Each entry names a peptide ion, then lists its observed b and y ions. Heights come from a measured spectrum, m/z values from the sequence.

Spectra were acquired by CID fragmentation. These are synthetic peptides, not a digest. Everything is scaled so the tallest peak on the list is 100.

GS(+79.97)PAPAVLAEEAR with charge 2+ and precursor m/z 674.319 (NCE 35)
-----
246.1561: 3 = y(2)
375.1987: 5 = y(3)
393.1170: 18 = b(4)
394.2191: 1 = y(7)^2+
478.2640: 10 = y(9)^2+
504.2412: 9 = y(4)
561.2068: 3 = b(6)
562.3090: 86 = y(11)^2+
575.2784: 25 = y(5)
645.8081: 11 = y(12)^2+
660.2753: 10 = b(7)
688.3624: 41 = y(6)
773.3593: 4 = b(8)
787.4308: 8 = y(7)
844.3964: 2 = b(9)
858.4680: 3 = y(8)
955.5208: 100 = y(9)
973.4390: 3 = b(10)
1026.5579: 5 = y(10)
1102.4817: 3 = b(11)
1123.6106: 1 = y(11)
1173.5188: 2 = b(12)
-----

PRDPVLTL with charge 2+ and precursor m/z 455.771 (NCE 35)
-----
132.1019: 3 = y(1)
233.1496: 59 = y(2)
254.1611: 3 = b(2)
283.1583: 1 = b(5)^2+
339.7003: 9 = b(6)^2+
346.2336: 9 = y(3)
369.1881: 10 = b(3)
390.2242: 76 = b(7)^2+
542.3548: 6 = y(5)
565.3093: 34 = b(5)
657.3818: 1 = y(6)
678.3933: 100 = b(6)
779.4410: 21 = b(7)
-----

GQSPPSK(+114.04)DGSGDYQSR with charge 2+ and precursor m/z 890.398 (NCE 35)
-----
553.2729: 8 = y(4)
554.2569: 1 = b(6)
705.8159: 4 = y(12)^2+
725.3213: 2 = y(6)
754.3422: 100 = y(13)^2+
796.3948: 4 = b(7)
797.8582: 28 = y(14)^2+
812.3533: 2 = y(7)
861.8875: 2 = y(15)^2+
869.3748: 13 = y(8)
911.4218: 3 = b(8)
984.4017: 7 = y(9)
1226.5397: 2 = y(10)
1227.5237: 3 = b(12)
1313.5717: 2 = y(11)
1410.6244: 3 = y(12)
1507.6771: 3 = y(13)
-----

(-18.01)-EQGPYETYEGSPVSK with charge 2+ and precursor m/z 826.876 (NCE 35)
-----
234.1448: 7 = y(2)
240.0979: 7 = b(2)
297.1194: 17 = b(3)
333.2133: 5 = y(3)
352.1847: 4 = y(7)^2+
394.1721: 14 = b(4)
430.2660: 100 = y(4)
433.7163: 2 = y(8)^2+
484.2402: 5 = y(9)^2+
517.2980: 24 = y(5)
557.2354: 38 = b(5)
574.3195: 73 = y(6)
630.2932: 5 = y(11)^2+
678.8195: 15 = y(12)^2+
686.2780: 43 = b(6)
703.3621: 52 = y(7)
707.3303: 62 = y(13)^2+
771.3596: 10 = y(14)^2+
787.3257: 45 = b(7)
866.4254: 51 = y(8)
950.3890: 21 = b(8)
967.4731: 100 = y(9)
1079.4316: 59 = b(9)
1096.5157: 33 = y(10)
1136.4531: 16 = b(10)
1223.4851: 72 = b(11)
1259.5790: 5 = y(11)
1413.6532: 1 = y(13)
1419.6063: 24 = b(13)
1506.6383: 5 = b(14)
-----